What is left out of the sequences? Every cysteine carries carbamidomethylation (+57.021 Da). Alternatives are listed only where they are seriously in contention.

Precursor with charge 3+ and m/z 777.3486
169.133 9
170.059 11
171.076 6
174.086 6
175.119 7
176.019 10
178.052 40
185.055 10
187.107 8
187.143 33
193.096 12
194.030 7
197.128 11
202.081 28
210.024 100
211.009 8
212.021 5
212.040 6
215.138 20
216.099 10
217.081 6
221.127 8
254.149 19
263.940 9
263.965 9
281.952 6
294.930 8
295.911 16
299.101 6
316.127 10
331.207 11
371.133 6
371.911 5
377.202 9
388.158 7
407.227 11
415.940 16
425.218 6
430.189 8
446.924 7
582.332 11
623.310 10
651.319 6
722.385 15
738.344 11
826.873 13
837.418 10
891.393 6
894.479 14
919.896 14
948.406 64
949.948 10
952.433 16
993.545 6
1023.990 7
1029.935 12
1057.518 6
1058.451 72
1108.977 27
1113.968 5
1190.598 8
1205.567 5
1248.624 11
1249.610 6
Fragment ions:
m/z 175.12: y(1) +R
m/z 331.21: y(3) +GV
m/z 623.31: y(5) +YE
m/z 722.39: y(6) +V
m/z 837.42: y(7) +D
m/z 952.43: y(8) +D
m/z 826.87: y(14)(2+)
m/z 891.39: y(15)(2+) +E
m/z 919.90: y(16)(2+) +G
m/z 948.41: y(17)(2+) +G
m/z 1029.94: y(18)(2+) +Y
m/z 1058.45: y(19)(2+) +G
m/z 1108.98: y(20)(2+) +T
m/z 215.14: b(2) +LT
m/z 197.13: b(2)-H2O
m/z 254.15: b(3)-H2O
m/z 187.14: a(2)
m/z 316.13: int. EW
Match: LTGYGGEGGREWDDDVYEGVR
Probability: 0.99
Other contenders: n/a
Elemental formula: C100H144N28O37; Calculated mass: 2329.0247 Da; Share of listed intensity explained: 41%; Bond coverage: 13 of 20; Measured neutral mass: 2329.024 Da

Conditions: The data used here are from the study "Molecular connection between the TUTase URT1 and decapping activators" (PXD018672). The sample was taken from Arabidopsis thaliana. Anti-myc or anti-GFP magnetic bead IP from flower extracts, formaldehyde crosslinking in some; trypsin digestion; nanoLC-MS/MS on Q Exactive+ or TripleTOF 5600; spectral count quantification. The peptides result from digestion with trypsin.